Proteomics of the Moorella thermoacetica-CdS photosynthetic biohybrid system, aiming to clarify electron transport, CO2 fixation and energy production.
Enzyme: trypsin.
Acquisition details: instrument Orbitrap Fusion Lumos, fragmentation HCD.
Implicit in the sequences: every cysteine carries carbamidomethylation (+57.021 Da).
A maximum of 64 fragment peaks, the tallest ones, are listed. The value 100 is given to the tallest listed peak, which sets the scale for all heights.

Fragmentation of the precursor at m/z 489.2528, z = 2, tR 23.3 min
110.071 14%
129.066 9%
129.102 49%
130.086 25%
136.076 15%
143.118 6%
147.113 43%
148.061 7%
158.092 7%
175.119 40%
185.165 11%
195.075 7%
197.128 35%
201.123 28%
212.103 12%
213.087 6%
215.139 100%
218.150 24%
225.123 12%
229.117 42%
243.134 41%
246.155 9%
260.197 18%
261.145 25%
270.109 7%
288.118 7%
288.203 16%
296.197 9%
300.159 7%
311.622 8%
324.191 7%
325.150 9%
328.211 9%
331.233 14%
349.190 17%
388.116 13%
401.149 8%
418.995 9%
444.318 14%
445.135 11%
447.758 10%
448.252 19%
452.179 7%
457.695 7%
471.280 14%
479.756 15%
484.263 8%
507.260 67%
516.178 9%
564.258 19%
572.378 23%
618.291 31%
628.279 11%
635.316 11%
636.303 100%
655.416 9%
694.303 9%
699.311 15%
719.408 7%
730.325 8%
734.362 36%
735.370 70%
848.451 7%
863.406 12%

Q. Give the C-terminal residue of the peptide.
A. K, lysine.

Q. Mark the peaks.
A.
147.113 y1
218.150 y2
349.190 y3
507.260 y5
636.303 y6
735.370 y7
848.451 y8
243.134 b2
129.102 y1-18
130.086 y1-17
201.123 y2-17
618.291 y6-18
225.123 b2-18
324.191 b3-18
215.139 a2
229.117 int(VE)
270.109 int(EGT-18)
288.118 int(EGT)

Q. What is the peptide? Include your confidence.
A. ELVEGTMAK
How sure: 0.99
Also possible: nothing close
Another precursor seems to contribute: QEM[Oxidation]GALALK, charge 2, m/z 488.76; its peaks: y2 260.197, y3 331.233, y4 444.318, y6 572.378, y7 719.408